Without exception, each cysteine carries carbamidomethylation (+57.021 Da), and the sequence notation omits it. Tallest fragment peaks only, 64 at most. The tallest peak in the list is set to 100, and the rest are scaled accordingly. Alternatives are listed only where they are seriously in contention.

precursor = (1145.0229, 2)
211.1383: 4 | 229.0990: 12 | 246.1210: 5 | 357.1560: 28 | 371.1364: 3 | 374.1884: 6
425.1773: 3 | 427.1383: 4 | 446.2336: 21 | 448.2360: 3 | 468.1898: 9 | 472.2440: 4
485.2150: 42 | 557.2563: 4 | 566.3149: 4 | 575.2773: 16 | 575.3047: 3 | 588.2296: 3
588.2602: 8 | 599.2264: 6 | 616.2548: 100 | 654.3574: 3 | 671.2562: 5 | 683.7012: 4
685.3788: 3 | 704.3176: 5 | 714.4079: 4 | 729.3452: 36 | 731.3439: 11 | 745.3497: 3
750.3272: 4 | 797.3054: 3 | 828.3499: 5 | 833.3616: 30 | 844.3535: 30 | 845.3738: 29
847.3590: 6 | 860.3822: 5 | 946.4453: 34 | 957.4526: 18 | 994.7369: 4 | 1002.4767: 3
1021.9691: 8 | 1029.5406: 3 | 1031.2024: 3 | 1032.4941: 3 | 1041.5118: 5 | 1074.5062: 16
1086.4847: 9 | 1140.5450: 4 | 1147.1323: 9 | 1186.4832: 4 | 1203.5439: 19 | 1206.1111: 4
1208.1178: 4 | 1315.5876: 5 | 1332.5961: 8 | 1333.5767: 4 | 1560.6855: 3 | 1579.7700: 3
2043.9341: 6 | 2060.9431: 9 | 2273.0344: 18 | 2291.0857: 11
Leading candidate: [Delta:H(2)C(2)]-MAQQMLDLEEQLEEEEAAR (0.90)
PTMs: an acetaldehyde adduct on the N-terminus
Theoretical neutral mass: 2288.0301 Da
Precursor mass error: +0.5 ppm
Share of listed intensity explained: 68%
Backbone bonds with an ion: 14 of 18
Source protein: Myosin-11 (Myh11, O08638)
Location: 948-966
Taxon: Mus musculus
Order taken from the database: M1-A2, E16-R19
Peaks accounted for: b2 229.0990, b3 357.1560, y4 446.2336, b4-NH3 468.1898, b4 485.2150, y5 575.2773, a5 588.2602, b5-NH3 599.2264, b5 616.2548, y6 704.3176, b6 729.3452, y7 833.3616, b7 844.3535, y8 946.4453, b8 957.4526, y17-H2O²⁺ 1021.9691, y9 1074.5062, b9 1086.4847, y10 1203.5439, y11 1332.5961, y13 1560.6855, y17-NH3 2043.9341, y17 2060.9431

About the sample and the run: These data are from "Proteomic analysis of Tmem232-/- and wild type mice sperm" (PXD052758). Species: Mus musculus. The sample: material: sperm from caudal epididymis; time: 8 weeks old; multiplexed genotypes: Tmem232 knockout and wild type. The proteins underwent trypsin digestion. Which instrument? timsTOF Pro. Multiply charged fragments may be listed at their singly charged m/z, since the data were charge-deconvoluted.